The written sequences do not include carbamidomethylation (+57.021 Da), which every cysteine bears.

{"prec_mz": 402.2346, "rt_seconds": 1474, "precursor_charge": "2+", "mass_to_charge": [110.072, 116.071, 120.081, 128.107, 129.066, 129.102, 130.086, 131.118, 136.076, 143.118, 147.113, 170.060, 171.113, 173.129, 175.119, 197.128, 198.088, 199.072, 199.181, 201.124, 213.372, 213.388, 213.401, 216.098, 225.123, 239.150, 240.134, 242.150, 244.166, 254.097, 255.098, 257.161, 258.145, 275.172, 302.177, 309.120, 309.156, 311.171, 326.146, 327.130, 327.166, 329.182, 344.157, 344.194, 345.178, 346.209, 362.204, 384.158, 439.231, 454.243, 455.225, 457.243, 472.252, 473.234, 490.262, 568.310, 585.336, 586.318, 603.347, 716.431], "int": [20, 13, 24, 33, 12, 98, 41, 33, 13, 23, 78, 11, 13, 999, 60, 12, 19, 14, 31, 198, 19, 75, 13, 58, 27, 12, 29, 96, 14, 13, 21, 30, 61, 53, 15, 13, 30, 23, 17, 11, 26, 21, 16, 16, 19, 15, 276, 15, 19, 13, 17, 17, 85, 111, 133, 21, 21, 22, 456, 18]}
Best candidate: SLLQSQK (confident, 99%)
Monoisotopic mass: 802.4549 Da
Precursor mass error: -0.3 ppm
Backbone bonds with an ion: 6 of 6
Order not fixed by the main ion series: none
Interpreted peaks: y1-H2O 129.102, y1-NH3 130.086, y1 147.113, a2 173.129, internal QS-H2O 198.088, b2 201.124, internal QS 216.098, internal LQ 242.150, y2-H2O 257.161, y2-NH3 258.145, y2 275.172, y5++ 302.177, internal LQS-H2O 311.171, internal QSQ-H2O 326.146, internal LQS 329.182, internal QSQ 344.157, y3-H2O 344.194, y3-NH3 345.178, y3 362.204, internal LQSQ 457.243, y4-H2O 472.252, y4-NH3 473.234, y4 490.262, y5-H2O 585.336, y5-NH3 586.318, y5 603.347, y6 716.431

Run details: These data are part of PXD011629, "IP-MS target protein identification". Monoclonal antibodies were used to immunoprecipitate their target proteins from cell culture extracts, maize or zebrafish tissue lysates. The specific bands, identified by comparison with a negative antibody control on SDS-PAGE and Western blot, were excised and analysed by LC-MS/MS to identify the antigen. Sample conditions: material: SDS-PAGE gel band of immunoprecipitate; treatment: immunoprecipitation with monoclonal antibody; extract: antibody pull-down, in-gel digest. Protein digestion was performed with trypsin. Tandem mass spectra were obtained by HCD.